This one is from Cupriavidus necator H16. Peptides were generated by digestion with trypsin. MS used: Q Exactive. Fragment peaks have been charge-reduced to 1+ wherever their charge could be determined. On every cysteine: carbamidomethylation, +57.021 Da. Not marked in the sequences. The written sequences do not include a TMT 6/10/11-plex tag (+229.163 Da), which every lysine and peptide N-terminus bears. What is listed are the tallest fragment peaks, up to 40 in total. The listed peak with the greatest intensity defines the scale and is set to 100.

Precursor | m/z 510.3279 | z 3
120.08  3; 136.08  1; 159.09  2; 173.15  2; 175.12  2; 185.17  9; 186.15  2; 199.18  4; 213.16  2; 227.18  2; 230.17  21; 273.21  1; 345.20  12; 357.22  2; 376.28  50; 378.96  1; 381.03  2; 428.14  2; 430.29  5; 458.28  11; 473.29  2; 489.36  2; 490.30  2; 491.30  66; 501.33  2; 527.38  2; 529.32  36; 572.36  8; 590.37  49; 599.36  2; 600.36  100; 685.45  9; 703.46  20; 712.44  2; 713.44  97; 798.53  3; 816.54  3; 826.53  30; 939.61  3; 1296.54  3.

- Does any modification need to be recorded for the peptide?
  No, none to report.

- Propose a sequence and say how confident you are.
  DIAALLLVDK
ID confidence: high

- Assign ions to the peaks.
  185.17 (int. LV-CO), 199.18 (int. LL-CO), 213.16 (int. LV), 227.18 (int. LL), 230.17 (whole tag), 345.20 (b1), 376.28 (y1), 430.29 (a2), 458.28 (b2), 473.29 (y2-H2O), 491.30 (y2), 501.33 (a3), 529.32 (b3), 572.36 (y3-H2O), 590.37 (y3), 600.36 (b4), 685.45 (y4-H2O), 703.46 (y4), 713.44 (b5), 798.53 (y5-H2O), 816.54 (y5), 826.53 (b6), 939.61 (b7)

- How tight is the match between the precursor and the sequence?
  Error -1.5 ppm vs. calculated m/z 510.3287.

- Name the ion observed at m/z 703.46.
  The annotation at m/z 703.46 is y4, which stands for the last 4 residues (LVDK), charge 1+.

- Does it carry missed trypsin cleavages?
  Zero.